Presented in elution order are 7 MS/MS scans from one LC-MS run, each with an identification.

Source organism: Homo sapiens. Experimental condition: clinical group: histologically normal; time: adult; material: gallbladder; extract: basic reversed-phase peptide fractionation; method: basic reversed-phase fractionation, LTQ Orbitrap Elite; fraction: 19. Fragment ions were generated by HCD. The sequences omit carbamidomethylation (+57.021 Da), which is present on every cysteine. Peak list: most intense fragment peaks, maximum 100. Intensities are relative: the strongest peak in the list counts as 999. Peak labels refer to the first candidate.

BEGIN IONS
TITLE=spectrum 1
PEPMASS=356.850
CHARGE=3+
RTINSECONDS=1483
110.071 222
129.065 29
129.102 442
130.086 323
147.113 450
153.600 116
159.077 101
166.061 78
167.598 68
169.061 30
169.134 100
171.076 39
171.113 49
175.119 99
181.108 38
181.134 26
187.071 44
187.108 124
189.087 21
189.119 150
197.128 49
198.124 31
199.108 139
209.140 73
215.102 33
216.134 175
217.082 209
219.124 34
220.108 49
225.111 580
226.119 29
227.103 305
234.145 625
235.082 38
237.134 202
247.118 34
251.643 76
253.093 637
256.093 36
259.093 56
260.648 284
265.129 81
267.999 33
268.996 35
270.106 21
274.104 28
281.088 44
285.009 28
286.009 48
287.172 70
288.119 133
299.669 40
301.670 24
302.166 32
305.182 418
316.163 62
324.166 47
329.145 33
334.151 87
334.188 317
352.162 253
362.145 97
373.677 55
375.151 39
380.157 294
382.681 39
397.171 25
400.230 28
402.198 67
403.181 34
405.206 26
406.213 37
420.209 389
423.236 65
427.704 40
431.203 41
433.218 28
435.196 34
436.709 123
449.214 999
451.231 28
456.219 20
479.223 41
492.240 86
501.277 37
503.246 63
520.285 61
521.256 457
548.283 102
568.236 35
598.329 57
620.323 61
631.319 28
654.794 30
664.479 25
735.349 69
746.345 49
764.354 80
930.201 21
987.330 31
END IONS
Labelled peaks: {"147.113": "y1 +K", "234.145": "y2 +S", "305.182": "y3 +A", "420.209": "y4 +D", "521.256": "y5 +T", "620.323": "y6 +V", "735.349": "y7 +D", "436.709": "y8^2+ +H", "197.128": "b2 +PV", "334.188": "b3 +H", "167.598": "b3^2+", "449.214": "b4 +D", "225.111": "b4^2+", "548.283": "b5 +V", "764.354": "b7 +TD", "382.681": "b7^2+", "129.102": "y1-H2O", "130.086": "y1-NH3", "216.134": "y2-H2O", "287.172": "y3-H2O", "402.198": "y4-H2O", "403.181": "y4-NH3", "503.246": "y5-H2O", "427.704": "y8-H2O^2+", "431.203": "b4-H2O", "631.319": "b6-H2O", "316.163": "b6-H2O^2+", "746.345": "b7-H2O", "373.677": "b7-H2O^2+", "169.134": "a2", "520.285": "a5", "159.077": "AS internal", "187.071": "DA internal", "187.108": "DV-CO internal", "189.087": "TD-CO internal", "209.140": "VH-CO internal", "215.102": "DV internal", "217.082": "TD internal", "237.134": "VH internal", "253.093": "HD internal", "256.093": "DAS-H2O internal", "270.106": "TDA-H2O internal", "274.104": "DAS internal", "288.119": "TDA internal", "352.162": "VHD internal", "375.151": "TDAS internal", "451.231": "VHDV internal", "110.071": "imm. H"}
Assignment: PVHDVTDASK
Confidence in the match: confident, 99%
Competing matches: n/a
Elemental formula: C45H73N13O17 | Calculated monoisotopic mass: 1067.5247 Da | Bonds covered: 8 of 9 | Stretches of unproven order: P1-V2

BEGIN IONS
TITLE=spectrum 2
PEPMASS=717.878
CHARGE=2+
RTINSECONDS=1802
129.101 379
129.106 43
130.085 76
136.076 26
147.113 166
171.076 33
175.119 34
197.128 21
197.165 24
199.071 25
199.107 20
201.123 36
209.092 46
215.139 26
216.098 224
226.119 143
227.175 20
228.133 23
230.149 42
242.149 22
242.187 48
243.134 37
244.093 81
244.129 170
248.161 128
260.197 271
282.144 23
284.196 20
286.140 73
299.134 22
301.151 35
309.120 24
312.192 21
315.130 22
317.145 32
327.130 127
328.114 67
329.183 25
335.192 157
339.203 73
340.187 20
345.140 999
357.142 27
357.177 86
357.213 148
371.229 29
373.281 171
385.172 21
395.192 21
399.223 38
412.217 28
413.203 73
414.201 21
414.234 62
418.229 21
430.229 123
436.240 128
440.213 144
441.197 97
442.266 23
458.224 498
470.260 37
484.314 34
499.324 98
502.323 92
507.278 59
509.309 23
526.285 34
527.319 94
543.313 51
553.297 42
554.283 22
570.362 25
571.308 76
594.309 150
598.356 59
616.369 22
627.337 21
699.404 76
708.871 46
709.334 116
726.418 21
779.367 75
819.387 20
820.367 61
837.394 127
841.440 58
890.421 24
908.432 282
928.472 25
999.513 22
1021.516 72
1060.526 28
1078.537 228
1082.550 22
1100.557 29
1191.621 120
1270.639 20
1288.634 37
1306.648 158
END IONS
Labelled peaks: {"147.113": "y1 +K", "248.161": "y2 +T", "335.192": "y3 +S", "436.240": "y4 +T", "507.278": "y5 +A", "594.309": "y6 +S", "709.334": "y7 +D", "837.394": "y8 +Q", "908.432": "y9 +A", "1021.516": "y10 +L", "1078.537": "y11 +G", "1191.621": "y12 +L", "1306.648": "y13 +D", "244.129": "b2 +KD", "357.213": "b3 +L", "414.234": "b4 +G", "527.319": "b5 +L", "598.356": "b6 +A", "726.418": "b7 +Q", "841.440": "b8 +D", "928.472": "b9 +S", "999.513": "b10 +A", "1100.557": "b11 +T", "1288.634": "b13 +ST", "129.101": "y1-H2O", "130.085": "y1-NH3", "230.149": "y2-H2O", "418.229": "y4-H2O", "819.387": "y8-H2O", "820.367": "y8-NH3", "890.421": "y9-H2O", "1060.526": "y11-H2O", "226.119": "b2-H2O", "339.203": "b3-H2O", "340.187": "b3-NH3", "509.309": "b5-H2O", "412.217": "b8-H2O^2+", "1082.550": "b11-H2O", "1270.639": "b13-H2O", "499.324": "a5", "570.362": "a6", "708.871": "p-H2O^2+", "242.149": "GLA internal", "284.196": "LGL internal", "286.140": "DLG internal", "315.130": "AQD internal", "399.223": "DLGL internal"}
Assignment: KDLGLAQDSATSTK
Confidence in the match: confident, 99%
Competing matches: n/a
Elemental formula: C59H103N17O24 | Calculated monoisotopic mass: 1433.7362 Da | Bonds covered: 13 of 13 | Stretches of unproven order: none

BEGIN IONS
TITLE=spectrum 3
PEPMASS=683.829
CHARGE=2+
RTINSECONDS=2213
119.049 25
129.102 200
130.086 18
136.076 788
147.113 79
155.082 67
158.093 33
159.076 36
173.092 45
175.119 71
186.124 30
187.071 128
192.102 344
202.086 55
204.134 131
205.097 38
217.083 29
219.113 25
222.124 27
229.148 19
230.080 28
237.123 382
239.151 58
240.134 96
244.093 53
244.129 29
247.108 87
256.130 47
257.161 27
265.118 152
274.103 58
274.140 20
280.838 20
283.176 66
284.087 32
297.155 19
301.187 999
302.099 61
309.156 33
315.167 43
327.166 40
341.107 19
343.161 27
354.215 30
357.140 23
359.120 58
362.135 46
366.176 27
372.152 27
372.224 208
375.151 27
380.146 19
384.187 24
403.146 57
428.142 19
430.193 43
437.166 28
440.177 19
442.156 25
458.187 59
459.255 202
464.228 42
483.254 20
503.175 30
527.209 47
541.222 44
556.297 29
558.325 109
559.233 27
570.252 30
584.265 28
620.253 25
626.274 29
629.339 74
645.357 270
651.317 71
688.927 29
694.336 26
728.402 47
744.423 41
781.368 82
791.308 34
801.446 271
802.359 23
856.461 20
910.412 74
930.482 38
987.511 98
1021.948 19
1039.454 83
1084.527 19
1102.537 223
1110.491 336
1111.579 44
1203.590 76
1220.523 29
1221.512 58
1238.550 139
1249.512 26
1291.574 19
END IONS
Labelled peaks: {"147.113": "y1 +K", "204.134": "y2 +G", "301.187": "y3 +P", "372.224": "y4 +A", "459.255": "y5 +S", "558.325": "y6 +V", "645.357": "y7 +S", "744.423": "y8 +V", "801.446": "y9 +G", "930.482": "y10 +E", "987.511": "y11 +G", "1102.537": "y12 +D", "1203.590": "y13 +T", "265.118": "b2 +YT", "380.146": "b3 +D", "437.166": "b4 +G", "129.102": "y1-H2O", "130.086": "y1-NH3", "186.124": "y2-H2O", "283.176": "y3-H2O", "354.215": "y4-H2O", "1084.527": "y12-H2O", "247.108": "b2-H2O", "362.135": "b3-H2O", "237.123": "a2", "155.082": "PG internal", "159.076": "SA internal", "187.071": "GE internal", "217.083": "TD internal", "244.093": "GEG internal", "244.129": "GVS internal", "256.130": "SAP internal", "274.103": "TDG internal", "274.140": "SVS internal", "284.087": "DGE-H2O internal", "302.099": "DGE internal", "343.161": "GEGV internal", "359.120": "DGEG internal", "403.146": "TDGE internal", "136.076": "imm. Y"}
Assignment: YTDGEGVSVSAPGK
Confidence in the match: confident, 99%
Competing matches: n/a
Elemental formula: C58H91N15O23 | Calculated monoisotopic mass: 1365.6412 Da | Bonds covered: 13 of 13 | Stretches of unproven order: none

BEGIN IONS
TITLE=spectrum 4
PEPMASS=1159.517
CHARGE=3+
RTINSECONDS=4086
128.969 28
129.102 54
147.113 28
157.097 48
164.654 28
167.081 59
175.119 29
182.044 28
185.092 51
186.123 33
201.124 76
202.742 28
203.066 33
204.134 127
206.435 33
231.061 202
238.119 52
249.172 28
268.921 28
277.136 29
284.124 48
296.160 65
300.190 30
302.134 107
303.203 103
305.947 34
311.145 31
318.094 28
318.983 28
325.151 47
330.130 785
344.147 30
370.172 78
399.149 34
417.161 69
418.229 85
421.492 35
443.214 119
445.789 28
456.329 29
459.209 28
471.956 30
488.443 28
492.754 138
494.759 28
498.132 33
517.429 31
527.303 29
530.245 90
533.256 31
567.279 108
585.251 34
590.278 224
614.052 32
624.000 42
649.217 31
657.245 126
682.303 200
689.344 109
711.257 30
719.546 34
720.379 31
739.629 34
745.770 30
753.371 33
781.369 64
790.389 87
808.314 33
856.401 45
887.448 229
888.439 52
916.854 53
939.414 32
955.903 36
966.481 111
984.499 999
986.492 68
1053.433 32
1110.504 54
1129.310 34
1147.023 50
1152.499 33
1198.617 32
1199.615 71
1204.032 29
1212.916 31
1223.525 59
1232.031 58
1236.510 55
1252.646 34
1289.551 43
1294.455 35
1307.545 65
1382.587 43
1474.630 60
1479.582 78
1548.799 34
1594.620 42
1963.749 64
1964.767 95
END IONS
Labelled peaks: {"147.113": "y1 +K", "204.134": "y2 +G", "303.203": "y3 +V", "418.229": "y4 +D", "533.256": "y5 +D", "590.278": "y6 +G", "689.344": "y7 +V", "790.389": "y8 +T", "887.448": "y9 +P", "984.499": "y10 +P", "492.754": "y10^2+", "1110.504": "y20^2+", "231.061": "b2 +DD", "330.130": "b3 +V", "443.214": "b4 +I", "530.245": "b5 +S", "129.102": "y1-H2O", "186.123": "y2-H2O", "966.481": "y10-H2O", "203.066": "a2", "302.134": "a3", "157.097": "VG internal", "167.081": "SP-H2O internal", "185.092": "SP internal", "201.124": "IS internal", "284.124": "DAP internal", "296.160": "PPT internal", "300.190": "VIS internal", "370.172": "PSAN internal", "567.279": "PPTVGD internal", "585.251": "PTVGDD internal"}
Assignment: DDVISPSANN[Deamidated]GDAPEDRDYMDTLPPTVGDDVGK
Confidence in the match: fairly confident, 95%
Competing matches: n/a
Elemental formula: C144H222N38O60S | Calculated monoisotopic mass: 3475.5209 Da | Bonds covered: 15 of 32 | Stretches of unproven order: P6-A13, P14-L23

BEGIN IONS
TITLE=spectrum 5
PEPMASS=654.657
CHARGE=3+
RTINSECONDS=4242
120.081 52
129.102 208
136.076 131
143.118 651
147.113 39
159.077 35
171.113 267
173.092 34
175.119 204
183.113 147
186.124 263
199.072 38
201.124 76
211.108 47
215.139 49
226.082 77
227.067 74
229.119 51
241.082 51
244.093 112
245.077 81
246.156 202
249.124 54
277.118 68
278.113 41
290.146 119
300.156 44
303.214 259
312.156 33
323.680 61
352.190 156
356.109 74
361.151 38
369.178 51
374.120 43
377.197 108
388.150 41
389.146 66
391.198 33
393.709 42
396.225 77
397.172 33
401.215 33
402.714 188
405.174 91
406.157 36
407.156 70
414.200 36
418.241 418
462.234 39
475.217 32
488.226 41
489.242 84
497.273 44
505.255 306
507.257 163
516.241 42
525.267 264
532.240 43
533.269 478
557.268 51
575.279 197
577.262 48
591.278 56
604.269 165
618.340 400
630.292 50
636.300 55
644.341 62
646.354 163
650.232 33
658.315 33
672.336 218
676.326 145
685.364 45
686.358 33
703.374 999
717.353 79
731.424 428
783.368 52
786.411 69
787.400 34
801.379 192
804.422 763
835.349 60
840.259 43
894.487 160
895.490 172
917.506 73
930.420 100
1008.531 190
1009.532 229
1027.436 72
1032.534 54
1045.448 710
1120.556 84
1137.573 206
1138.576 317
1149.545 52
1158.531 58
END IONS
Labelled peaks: {"147.113": "y1 +K", "303.214": "y2 +R", "418.241": "y3 +D", "533.269": "y4 +D", "646.354": "y5 +I", "323.680": "y5^2+", "703.374": "y6 +G", "352.190": "y6^2+", "804.422": "y7 +T", "402.714": "y7^2+", "917.506": "y8 +L", "1032.534": "y9 +D", "211.108": "b2 +[Gln->pyro-Glu]-QV", "396.225": "b4 +GK", "525.267": "b5 +E", "672.336": "b6 +F", "801.379": "b7 +E", "930.420": "b8 +E", "1045.448": "b9 +D", "1158.531": "b10 +L", "630.292": "b11^2+ +T", "129.102": "y1-H2O", "401.215": "y3-NH3", "516.241": "y4-NH3", "685.364": "y6-H2O", "786.411": "y7-H2O", "787.400": "y7-NH3", "393.709": "y7-H2O^2+", "507.257": "b5-H2O", "783.368": "b7-H2O", "1027.436": "b9-H2O", "183.113": "a2", "497.273": "a5", "644.341": "a6", "143.118": "GI-CO internal", "159.077": "TG internal", "171.113": "GI internal", "186.124": "GK internal", "201.124": "DL-CO internal", "215.139": "LT internal", "227.067": "ED-H2O internal", "229.119": "DL internal", "245.077": "ED internal", "249.124": "EF-CO internal", "277.118": "EF internal", "356.109": "EED-H2O internal", "374.120": "EED internal", "462.234": "GKEF internal", "120.081": "imm. F"}
Assignment: [Gln->pyro-Glu]-QVGKEFEEDLTGIDDRK
Confidence in the match: confident, 99%
Competing matches: n/a
Elemental formula: C84H132N22O32 | Calculated monoisotopic mass: 1960.9378 Da | Bonds covered: 14 of 16 | Stretches of unproven order: Q1-V2, G3-K4

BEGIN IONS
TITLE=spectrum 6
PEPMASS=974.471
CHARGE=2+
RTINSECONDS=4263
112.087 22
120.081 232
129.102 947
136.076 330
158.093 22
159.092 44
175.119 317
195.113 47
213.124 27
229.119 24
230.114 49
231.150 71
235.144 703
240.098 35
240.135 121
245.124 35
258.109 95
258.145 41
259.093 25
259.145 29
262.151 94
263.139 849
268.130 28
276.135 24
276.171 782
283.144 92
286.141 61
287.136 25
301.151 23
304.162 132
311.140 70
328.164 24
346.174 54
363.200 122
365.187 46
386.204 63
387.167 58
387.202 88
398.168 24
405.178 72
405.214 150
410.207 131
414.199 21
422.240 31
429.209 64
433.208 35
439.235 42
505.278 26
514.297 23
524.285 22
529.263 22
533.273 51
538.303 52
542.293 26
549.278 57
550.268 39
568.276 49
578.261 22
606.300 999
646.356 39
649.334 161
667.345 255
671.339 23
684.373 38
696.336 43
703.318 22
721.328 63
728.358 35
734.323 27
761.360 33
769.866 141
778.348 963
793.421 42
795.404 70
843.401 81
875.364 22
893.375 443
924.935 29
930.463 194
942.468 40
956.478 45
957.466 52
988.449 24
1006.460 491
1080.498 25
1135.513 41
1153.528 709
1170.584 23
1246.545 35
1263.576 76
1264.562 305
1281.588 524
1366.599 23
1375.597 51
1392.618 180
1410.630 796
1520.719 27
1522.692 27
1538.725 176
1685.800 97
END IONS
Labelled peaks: {"175.119": "y1 +R", "262.151": "y2 +S", "363.200": "y3 +T", "549.278": "y4 +W", "606.300": "y5 +G", "721.328": "y6 +D", "778.348": "y7 +G", "893.375": "y8 +D", "1006.460": "y9 +L", "1153.528": "y10 +F", "1281.588": "y11 +Q", "1410.630": "y12 +E", "1538.725": "y13 +K", "769.866": "y13^2+", "1685.800": "y14 +F", "843.401": "y14^2+", "924.935": "y15^2+ +Y", "263.139": "b2 +VY", "410.207": "b3 +F", "538.303": "b4 +K", "667.345": "b5 +E", "795.404": "b6 +Q", "942.468": "b7 +F", "1170.584": "b9 +LD", "158.093": "y1-NH3", "346.174": "y3-NH3", "703.318": "y6-H2O", "875.364": "y8-H2O", "988.449": "y9-H2O", "1135.513": "y10-H2O", "1263.576": "y11-H2O", "1264.562": "y11-NH3", "1392.618": "y12-H2O", "1520.719": "y13-H2O", "761.360": "y13-NH3^2+", "649.334": "b5-H2O", "235.144": "a2", "229.119": "LD internal", "230.114": "EQ-CO internal", "240.098": "EQ-H2O internal", "240.135": "KE-H2O internal", "258.109": "EQ internal", "258.145": "KE internal", "276.135": "QF internal", "276.171": "FK internal", "283.144": "YF-CO internal", "286.141": "LDG internal", "311.140": "YF internal", "386.204": "KEQ internal", "387.167": "EQF-H2O internal", "387.202": "FKE-H2O internal", "405.178": "EQF internal", "405.214": "FKE internal", "433.208": "FLDG internal", "439.235": "YFK internal", "533.273": "FKEQ internal", "568.276": "YFKE internal", "112.087": "imm. R-NH3", "120.081": "imm. F", "136.076": "imm. Y", "159.092": "imm. W"}
Assignment: VYFKEQFLDGDGWTSR
Confidence in the match: confident, 99%
Competing matches: n/a
Elemental formula: C90H126N22O27 | Calculated monoisotopic mass: 1946.9163 Da | Bonds covered: 15 of 15 | Stretches of unproven order: none

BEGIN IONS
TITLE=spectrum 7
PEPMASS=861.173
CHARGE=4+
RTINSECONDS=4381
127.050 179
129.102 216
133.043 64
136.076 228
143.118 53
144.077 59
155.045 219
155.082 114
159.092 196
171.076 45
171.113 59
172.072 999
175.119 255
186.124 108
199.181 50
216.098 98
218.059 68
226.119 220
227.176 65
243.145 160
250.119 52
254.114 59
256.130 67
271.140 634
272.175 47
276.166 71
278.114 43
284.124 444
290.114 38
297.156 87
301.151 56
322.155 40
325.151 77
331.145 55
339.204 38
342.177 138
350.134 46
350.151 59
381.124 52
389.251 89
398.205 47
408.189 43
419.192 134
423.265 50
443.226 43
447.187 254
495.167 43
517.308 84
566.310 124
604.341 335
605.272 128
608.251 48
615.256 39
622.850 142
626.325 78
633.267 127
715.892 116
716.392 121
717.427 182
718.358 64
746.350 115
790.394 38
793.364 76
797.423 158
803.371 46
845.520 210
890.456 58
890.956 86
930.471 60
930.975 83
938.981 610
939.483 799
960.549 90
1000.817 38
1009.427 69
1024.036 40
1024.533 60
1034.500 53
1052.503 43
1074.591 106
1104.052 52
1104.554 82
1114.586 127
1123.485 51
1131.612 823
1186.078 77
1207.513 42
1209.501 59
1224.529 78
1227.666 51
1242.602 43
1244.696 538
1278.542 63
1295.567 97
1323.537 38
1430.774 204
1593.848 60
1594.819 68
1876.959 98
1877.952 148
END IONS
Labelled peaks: {"175.119": "y1 +R", "276.166": "y2 +T", "389.251": "y3 +L", "517.308": "y4 +Q", "604.341": "y5 +S", "717.427": "y6 +I", "845.520": "y7 +K", "423.265": "y7^2+", "960.549": "y8 +D", "1074.591": "y9 +N", "1131.612": "y10 +G", "566.310": "y10^2+", "1244.696": "y11 +L", "622.850": "y11^2+", "1430.774": "y12 +W", "715.892": "y12^2+", "1593.848": "y13 +Y", "797.423": "y13^2+", "890.456": "y15^2+ +GE", "1876.959": "y16 +P", "938.981": "y16^2+", "626.325": "y16^3+", "1024.036": "y18^2+ +GL", "1104.052": "y19^2+ +C", "1242.602": "y21^2+ +NY", "172.072": "b2 +GN", "271.140": "b3 +V", "342.177": "b4 +A", "443.226": "b5 +T", "186.124": "y3-H2O^2+", "1114.586": "y10-NH3", "1227.666": "y11-NH3", "930.471": "y16-NH3^2+", "155.045": "b2-NH3", "254.114": "b3-NH3", "325.151": "b4-NH3", "144.077": "a2", "243.145": "a3", "143.118": "VA-CO internal", "155.082": "PG internal", "171.113": "VA internal", "216.098": "TN internal", "218.059": "CG internal", "250.119": "NY-CO internal", "278.114": "NY internal", "284.124": "PGE internal", "301.151": "DGK internal", "322.155": "YW-CO internal", "331.145": "CGL internal", "350.134": "GEY internal", "350.151": "YW internal", "381.124": "YCG internal", "447.187": "PGEY internal", "495.167": "NYCG internal", "633.267": "PGEYW internal", "746.350": "PGEYWL internal", "133.043": "imm. C(cam)", "136.076": "imm. Y", "159.092": "imm. W", "716.392": "y12^2+ M+1", "890.956": "y15^2+ M+1", "930.975": "y16-NH3^2+ M+1", "939.483": "y16^2+ M+1", "1024.533": "y18^2+ M+1", "1104.554": "y19^2+ M+1", "1877.952": "y16 M+1"}
Assignment: GNVATNTDGKNYCGLPGEYWLGNDKISQLTR
Confidence in the match: confident, 99%
Competing matches: n/a
Elemental formula: C148H229N43O50S | Calculated monoisotopic mass: 3440.6419 Da | Bonds covered: 22 of 30 | Stretches of unproven order: G1-N2, N6-K10, N11-Y12, G14-L15, G17-E18